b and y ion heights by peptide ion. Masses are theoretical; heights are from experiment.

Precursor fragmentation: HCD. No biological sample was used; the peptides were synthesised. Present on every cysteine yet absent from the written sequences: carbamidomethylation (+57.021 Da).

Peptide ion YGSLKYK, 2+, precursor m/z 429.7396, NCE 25
147.1128 (8.8) y1
221.0921 (26.2) b2
308.1241 (8.6) b3
310.1761 (11.1) y2
319.6972 (7.1) y5^2
348.2080 (11.8) y6^2
438.2711 (9.1) y3
549.3031 (7.1) b5
551.3552 (10.4) y4
638.3872 (42.8) y5
695.4086 (100.0) y6
712.3665 (8.1) b6

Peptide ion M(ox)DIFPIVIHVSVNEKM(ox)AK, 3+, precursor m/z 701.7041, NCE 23
147.1128 (0.7) y1
263.0696 (28.2) b2
365.1853 (0.6) y3
376.1537 (65.6) b3
523.2221 (15.0) b4
541.7888 (2.1) b9^2
579.8004 (3.3) y10^2
591.3230 (2.0) b10^2
636.3425 (3.1) y11^2
684.3732 (0.9) b12^2
685.8766 (4.5) y12^2
736.3658 (0.9) y6
742.4187 (2.3) y13^2
790.9451 (89.6) y14^2
864.4793 (100.0) y15^2
921.0213 (27.3) y16^2
945.5114 (1.0) b8
978.5348 (9.0) y17^2
1021.5347 (3.1) y9
1158.5936 (2.6) y10

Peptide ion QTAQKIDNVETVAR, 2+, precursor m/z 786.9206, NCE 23
175.1190 (21.9) y1
230.1135 (29.6) b2
246.1561 (19.8) y2
301.1506 (23.0) b3
345.2245 (8.5) y3
429.2092 (30.9) b4
446.2722 (35.1) y4
557.3042 (24.2) b5
572.8196 (18.0) y10^2
575.3148 (23.8) y5
636.8489 (22.1) y11^2
670.3882 (37.3) b6
672.3675 (85.6) y12^2
674.3832 (11.3) y6
722.8914 (32.9) y13^2
785.4152 (30.7) b7
788.4261 (63.6) y7
903.4531 (97.1) y8
1016.5371 (100.0) y9
1127.5691 (11.0) b10
1144.6321 (55.0) y10
1272.6907 (17.2) y11
1343.7278 (11.8) y12

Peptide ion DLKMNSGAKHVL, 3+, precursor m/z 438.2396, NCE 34
132.1019 (100.0) y1
229.1183 (18.0) b2
231.1703 (31.7) y2
284.1843 (3.8) y5^2
312.6950 (5.0) y6^2
356.2110 (6.9) y7^2
357.2133 (11.8) b3
368.2292 (36.2) y3
413.2325 (4.7) y8^2
478.7527 (26.1) y9^2
488.2537 (21.4) b4
496.3242 (10.2) y4
541.7742 (23.0) b10^2
542.8002 (67.8) y10^2
567.3613 (7.7) y5
591.3084 (12.5) b11^2
599.3423 (4.8) y11^2
602.2966 (16.4) b5
624.3828 (17.6) y6
711.4148 (19.4) y7
817.3873 (4.2) b8
945.4822 (12.3) b9
956.4982 (7.9) y9

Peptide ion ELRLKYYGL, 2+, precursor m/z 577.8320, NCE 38
132.1019 (33.2) y1
189.1234 (45.7) y2
243.1339 (4.2) b2
352.1867 (12.1) y3
399.2350 (46.4) b3
402.2423 (31.0) b6^2
456.7687 (2.6) y7^2
483.7740 (11.1) b7^2
512.3191 (14.2) b4
513.3107 (7.2) y8^2
640.4141 (100.0) b5
643.3450 (3.1) y5
756.4291 (1.5) y6
803.4774 (51.5) b6
912.5302 (6.3) y7
966.5407 (9.7) b7
1023.5622 (7.7) b8
1025.6143 (1.8) y8

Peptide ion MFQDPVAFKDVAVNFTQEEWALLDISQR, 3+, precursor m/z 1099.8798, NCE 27
175.1190 (12.6) y1
279.1162 (15.6) b2
303.1775 (17.2) y2
390.2096 (84.2) y3
407.1747 (15.0) b3
503.2936 (49.1) y4
522.2017 (36.4) b4
551.3062 (2.7) y9^2
590.2788 (2.7) b10^2
618.3206 (100.0) y5
639.8130 (2.4) b11^2
675.3315 (4.9) b12^2
718.3229 (10.5) b6
724.8658 (3.1) b13^2
731.4046 (84.3) y6
744.3781 (2.0) y12^2
781.8872 (7.3) b14^2
789.3600 (13.5) b7
794.9019 (1.5) y13^2
844.4887 (70.7) y7
855.4214 (6.5) b15^2
905.9453 (3.9) b16^2
915.5258 (72.5) y8
925.4576 (1.2) y15^2
936.4284 (13.4) b8
969.9745 (2.9) b17^2
1034.4958 (8.8) b18^2
1064.5233 (1.9) b9
1099.0172 (5.4) b19^2
1101.6051 (55.8) y9
1179.5503 (5.9) b10
1181.6055 (2.2) y20^2
1192.0568 (3.8) b20^2
1227.5753 (6.4) b21^2
1230.6477 (29.3) y10
1278.6188 (10.4) b11
1290.6583 (3.0) y22^2
1349.6559 (10.8) b12
1359.6903 (23.3) y11
1446.2323 (1.4) y25^2
1448.7242 (15.3) b13
1487.7489 (11.5) y12
1562.7672 (5.3) b14
1588.7965 (9.6) y13
1709.8356 (3.4) b15
1735.8650 (1.8) y14
1810.8833 (1.6) b16

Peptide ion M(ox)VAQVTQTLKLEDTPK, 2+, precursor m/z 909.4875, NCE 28
147.1128 (5.5) y1
244.1656 (70.2) y2
247.1111 (56.9) b2
318.1482 (58.7) b3
345.2133 (45.6) y3
446.2068 (54.6) b4
460.2402 (15.1) y4
545.2752 (35.8) b5
589.2828 (16.9) y5
637.3535 (8.1) y11^2
646.3229 (9.3) b6
686.8878 (10.7) y12^2
702.3668 (19.8) y6
750.9171 (26.5) y13^2
774.3815 (3.5) b7
786.4356 (83.9) y14^2
830.4618 (22.2) y7
835.9698 (6.4) y15^2
875.4291 (5.1) b8
943.5459 (18.2) y8
988.5132 (5.2) b9
1044.5935 (35.4) y9
1172.6521 (26.7) y10
1229.6923 (9.1) b11
1273.6998 (100.0) y11
1358.7349 (6.8) b12
1372.7682 (45.9) y12
1473.7617 (17.0) b13
1500.8268 (24.7) y13
1571.8639 (21.5) y14
1574.8094 (8.6) b14

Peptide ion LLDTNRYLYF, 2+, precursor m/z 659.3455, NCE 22
166.0863 (23.5) y1
227.1754 (22.5) b2
329.1496 (69.1) y2
342.2024 (8.1) b3
357.2007 (0.4) b6^2
438.7323 (7.3) b7^2
442.2336 (2.3) y3
443.2500 (2.3) b4
495.2744 (19.3) b8^2
546.2615 (0.5) y8^2
557.2930 (0.7) b5
576.8060 (35.4) b9^2
602.8035 (2.1) y9^2
605.2970 (1.9) y4
713.3940 (5.7) b6
761.3981 (2.5) y5
875.4410 (6.4) y6
876.4574 (19.5) b7
976.4887 (11.3) y7
989.5414 (100.0) b8
1091.5156 (62.0) y8
1152.6047 (28.8) b9
1204.5997 (6.2) y9

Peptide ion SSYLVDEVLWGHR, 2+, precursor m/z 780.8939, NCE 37
175.1190 (45.3) y1
312.1779 (7.6) y2
338.1347 (53.6) b3
369.1993 (34.5) y3
451.2187 (17.1) b4
555.2786 (32.5) y4
555.7881 (5.9) y9^2
668.3627 (33.8) y5
767.4311 (31.3) y6
896.4737 (49.6) y7
1011.5007 (100.0) y8
1110.5691 (92.5) y9
1223.6531 (26.3) y10
1386.7164 (7.4) y11